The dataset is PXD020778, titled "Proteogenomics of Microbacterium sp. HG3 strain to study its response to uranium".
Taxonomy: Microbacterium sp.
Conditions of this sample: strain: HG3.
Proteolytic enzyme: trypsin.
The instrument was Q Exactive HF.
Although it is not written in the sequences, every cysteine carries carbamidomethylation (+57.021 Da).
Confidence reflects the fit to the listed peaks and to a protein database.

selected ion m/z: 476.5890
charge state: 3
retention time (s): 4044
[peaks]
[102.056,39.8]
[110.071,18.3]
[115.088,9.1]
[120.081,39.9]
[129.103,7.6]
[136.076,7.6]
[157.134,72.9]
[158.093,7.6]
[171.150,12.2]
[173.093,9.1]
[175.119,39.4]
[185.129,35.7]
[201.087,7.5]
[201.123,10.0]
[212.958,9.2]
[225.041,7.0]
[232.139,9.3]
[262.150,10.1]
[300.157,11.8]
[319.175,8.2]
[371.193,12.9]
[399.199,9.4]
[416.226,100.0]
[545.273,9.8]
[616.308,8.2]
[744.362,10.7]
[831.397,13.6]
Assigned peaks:
- y4, 416.226
- a2, 157.134
- immonium E, 102.056
- y1, 175.119
- b2, 185.129
- y9, 831.397
- b4, 371.193
- internal LAD, 300.157
- y8, 744.362
- internal IS, 201.123
- y5, 545.273
- y4-NH3, 399.199
- y2, 232.139
- internal AE-CO, 173.093
- y6, 616.308
- y3, 319.175
- y1-NH3, 158.093
- internal AE, 201.087
ID: ALADIISGAAEPSGR (prob. 99%)
Modifications: none | Formula: C60H102N18O22 | Monoisotopic mass: 1426.7416 Da | Mass error: +2.5 ppm | Intensity explained: 77% | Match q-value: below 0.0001 | Observed mass: 1426.745 Da